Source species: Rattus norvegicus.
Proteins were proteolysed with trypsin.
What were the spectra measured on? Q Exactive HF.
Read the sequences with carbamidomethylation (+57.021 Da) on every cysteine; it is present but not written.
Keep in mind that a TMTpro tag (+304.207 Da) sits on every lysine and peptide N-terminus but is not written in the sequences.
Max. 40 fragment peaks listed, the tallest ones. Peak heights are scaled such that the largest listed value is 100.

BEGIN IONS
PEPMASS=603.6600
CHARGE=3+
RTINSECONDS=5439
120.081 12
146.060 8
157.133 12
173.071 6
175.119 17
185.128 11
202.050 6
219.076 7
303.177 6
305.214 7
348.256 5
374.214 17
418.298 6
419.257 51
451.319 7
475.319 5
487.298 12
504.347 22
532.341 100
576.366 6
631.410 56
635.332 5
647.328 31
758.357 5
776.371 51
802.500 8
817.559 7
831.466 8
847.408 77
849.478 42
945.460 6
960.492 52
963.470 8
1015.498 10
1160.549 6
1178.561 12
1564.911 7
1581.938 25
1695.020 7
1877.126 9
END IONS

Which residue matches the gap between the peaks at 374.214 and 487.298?
Subtraction gives 113.084, which matches the residue mass of leucine or isoleucine (L/I) (113.084).

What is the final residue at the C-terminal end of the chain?
R, arginine.

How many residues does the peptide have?
It contains 12 residues.

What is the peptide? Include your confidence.
NIVW(+31.99)IAECIAQR, fairly high, 90%

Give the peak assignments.
532.341 is b(2), 847.408 is y(7), 631.410 is b(3), 960.492 is y(8), 419.257 is b(1), 776.371 is y(6), 849.478 is b(4), 647.328 is y(5), 504.347 is a(2), 374.214 is y(3), 175.119 is y(1), 1178.561 is y(9), 487.298 is y(4), 157.133 is int(IA-CO), 185.128 is int(IA), 831.466 is b(4)-H2O, 305.214 is whole tag, 303.177 is y(2), 1160.549 is y(9)-H2O, 758.357 is y(6)-H2O

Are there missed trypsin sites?
None.

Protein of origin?
ATPase H+ transporting V0 subunit D1 (Atp6v0d1, F7FFW7), residues 390 to 401.

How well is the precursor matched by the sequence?
From the calculated m/z, 603.6598, an error of +0.3 ppm follows.